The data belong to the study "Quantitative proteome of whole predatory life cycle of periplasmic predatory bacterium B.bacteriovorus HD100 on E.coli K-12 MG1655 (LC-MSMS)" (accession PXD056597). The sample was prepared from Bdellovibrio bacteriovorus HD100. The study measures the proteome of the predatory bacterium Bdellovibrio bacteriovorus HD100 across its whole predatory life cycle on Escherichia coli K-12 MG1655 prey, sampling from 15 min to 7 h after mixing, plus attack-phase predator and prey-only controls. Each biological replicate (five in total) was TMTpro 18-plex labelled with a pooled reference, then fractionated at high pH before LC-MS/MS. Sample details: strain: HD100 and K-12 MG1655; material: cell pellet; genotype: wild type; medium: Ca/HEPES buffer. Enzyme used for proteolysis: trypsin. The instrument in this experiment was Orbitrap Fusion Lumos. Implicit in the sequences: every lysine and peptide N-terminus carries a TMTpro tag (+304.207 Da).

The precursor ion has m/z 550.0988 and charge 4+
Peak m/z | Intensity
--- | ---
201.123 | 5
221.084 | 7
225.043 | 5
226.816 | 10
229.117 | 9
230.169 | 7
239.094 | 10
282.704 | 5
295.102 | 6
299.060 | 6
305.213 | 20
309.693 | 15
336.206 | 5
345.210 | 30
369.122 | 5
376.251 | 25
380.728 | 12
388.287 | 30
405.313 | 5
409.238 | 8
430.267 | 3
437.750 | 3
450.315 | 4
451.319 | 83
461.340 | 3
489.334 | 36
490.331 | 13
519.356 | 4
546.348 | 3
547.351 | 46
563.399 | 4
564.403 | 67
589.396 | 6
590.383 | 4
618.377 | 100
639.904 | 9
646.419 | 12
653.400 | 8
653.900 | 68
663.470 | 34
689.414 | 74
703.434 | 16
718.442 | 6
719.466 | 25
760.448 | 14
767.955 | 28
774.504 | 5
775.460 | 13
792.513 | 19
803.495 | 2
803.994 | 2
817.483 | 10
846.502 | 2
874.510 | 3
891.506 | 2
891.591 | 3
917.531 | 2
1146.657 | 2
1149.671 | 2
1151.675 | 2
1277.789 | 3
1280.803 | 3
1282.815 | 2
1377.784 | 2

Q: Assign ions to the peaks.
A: 451.319 y1; 564.403 y2; 282.704 y2(2+); 663.470 y3; 792.513 y4; 719.466 y8(2+); 376.251 b1; 489.334 b2; 618.377 b3; 689.414 b4; 760.448 b5; 653.900 b8(2+); 703.434 b9(2+); 767.955 b10(2+); 774.504 y4-18; 461.340 a2; 590.383 a3; 201.123 int. VE-28; 229.117 int. VE; 490.331 int. GK; 547.351 int. GGK; 589.396 int. GKV; 646.419 int. GGKV; 718.442 int. GKVE; 305.213 tag ion

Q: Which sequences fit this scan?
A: AIEAAGGKVEVIK
Estimated probability: 0.99

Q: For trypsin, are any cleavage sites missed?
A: 1 missed, following K8.